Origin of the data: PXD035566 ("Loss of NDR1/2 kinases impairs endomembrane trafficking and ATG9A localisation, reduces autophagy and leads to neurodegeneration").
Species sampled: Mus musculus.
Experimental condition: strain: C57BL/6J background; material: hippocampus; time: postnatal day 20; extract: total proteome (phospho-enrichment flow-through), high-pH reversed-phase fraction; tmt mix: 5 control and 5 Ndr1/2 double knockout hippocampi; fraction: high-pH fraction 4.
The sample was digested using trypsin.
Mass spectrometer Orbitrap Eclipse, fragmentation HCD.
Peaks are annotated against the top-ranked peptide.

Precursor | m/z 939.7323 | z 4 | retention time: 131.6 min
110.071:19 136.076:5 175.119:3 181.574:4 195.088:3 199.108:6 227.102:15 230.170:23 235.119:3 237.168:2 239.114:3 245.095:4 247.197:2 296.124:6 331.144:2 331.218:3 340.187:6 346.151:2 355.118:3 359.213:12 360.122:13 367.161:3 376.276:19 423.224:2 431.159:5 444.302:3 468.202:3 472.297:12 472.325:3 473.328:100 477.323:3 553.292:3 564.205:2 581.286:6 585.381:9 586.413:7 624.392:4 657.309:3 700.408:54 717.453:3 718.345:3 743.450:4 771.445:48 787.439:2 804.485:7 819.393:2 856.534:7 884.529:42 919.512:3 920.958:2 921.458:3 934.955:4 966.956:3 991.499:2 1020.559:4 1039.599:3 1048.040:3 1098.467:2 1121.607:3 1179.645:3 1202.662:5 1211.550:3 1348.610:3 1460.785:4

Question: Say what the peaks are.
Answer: 376.276: y1; 473.328: y2; 237.168: y2(2+); 586.413: y3; 717.453: y4; 804.485: y5; 919.512: y6; 1020.559: y7; 1121.607: y8; 1460.785: y11; 359.213: b1; 472.297: b2; 585.381: b3; 700.408: b4; 771.445: b5; 884.529: b6; 966.956: b15(2+); 1179.645: b9-CH4SO; 331.218: a1; 444.302: a2; 743.450: a5; 856.534: a6; 195.088: internal-HG; 199.108: internal-PE-CO; 227.102: internal-PE; 235.119: internal-HP; 239.114: internal-TH; 245.095: internal-PM(ox); 331.144: internal-GC(cam)I; 340.187: internal-PEL; 355.118: internal-HGC(cam); 360.122: internal-PM(ox)D; 431.159: internal-PM(ox)DA; 468.202: internal-HGC(cam)I; 657.309: internal-PELTTD; 110.071: immonium H; 136.076: immonium Y; 230.170: cleaved tag

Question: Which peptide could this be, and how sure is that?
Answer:
1. (tmt)-ELLDALPM(ox)DAYTHGC(cam)ILHPELTTDSMIPK(tmt) [0.99]